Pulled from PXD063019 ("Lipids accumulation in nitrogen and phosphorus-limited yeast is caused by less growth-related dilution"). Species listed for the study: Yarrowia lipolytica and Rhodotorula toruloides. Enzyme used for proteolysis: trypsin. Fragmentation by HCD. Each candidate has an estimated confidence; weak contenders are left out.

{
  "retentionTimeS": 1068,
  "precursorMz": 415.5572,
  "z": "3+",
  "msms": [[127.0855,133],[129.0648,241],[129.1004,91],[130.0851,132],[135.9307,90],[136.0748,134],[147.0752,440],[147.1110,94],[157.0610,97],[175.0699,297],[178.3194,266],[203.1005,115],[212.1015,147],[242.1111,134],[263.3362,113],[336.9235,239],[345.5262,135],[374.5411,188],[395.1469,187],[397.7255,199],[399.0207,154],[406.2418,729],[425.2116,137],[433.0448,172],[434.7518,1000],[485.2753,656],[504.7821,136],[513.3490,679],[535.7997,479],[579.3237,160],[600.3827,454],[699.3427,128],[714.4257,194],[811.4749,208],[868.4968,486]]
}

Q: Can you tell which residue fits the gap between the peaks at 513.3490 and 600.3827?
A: For a gap of 87.0337, the match is serine (S), with residue mass 87.0320.

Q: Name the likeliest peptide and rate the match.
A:
1. SSTTGPNSPLRK	confident

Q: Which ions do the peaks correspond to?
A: 129.1004 is y_1-H2O, 130.0851 is y_1-NH3, 147.0752 is a_2, 147.1110 is y_1, 157.0610 is b_2-H2O, 175.0699 is b_2, 203.1005 is int. TT, 212.1015 is int. PN, 397.7255 is y_7-NH3++, 406.2418 is y_7++, 434.7518 is y_8++, 485.2753 is y_9++, 513.3490 is y_4, 535.7997 is y_10++, 600.3827 is y_5, 714.4257 is y_6, 811.4749 is y_7, 868.4968 is y_8

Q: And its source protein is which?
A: BY PROTMAP: gi|472582650|gb|EMS20328.1| glycoside hydrolase family 18 protein [Rhodosporidium toruloides NP11] gi|647399029|emb|CDR43393.1| RHTO0S08e01332g1_1 [Rhodosporidium toruloides] (FGENESH: predicted gene_5.310, A0A0K3CAX9, Rhodotorula toruloides), residues 217 to 228 (other genes whose proteins hold it: 1).

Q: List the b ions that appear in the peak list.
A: b2.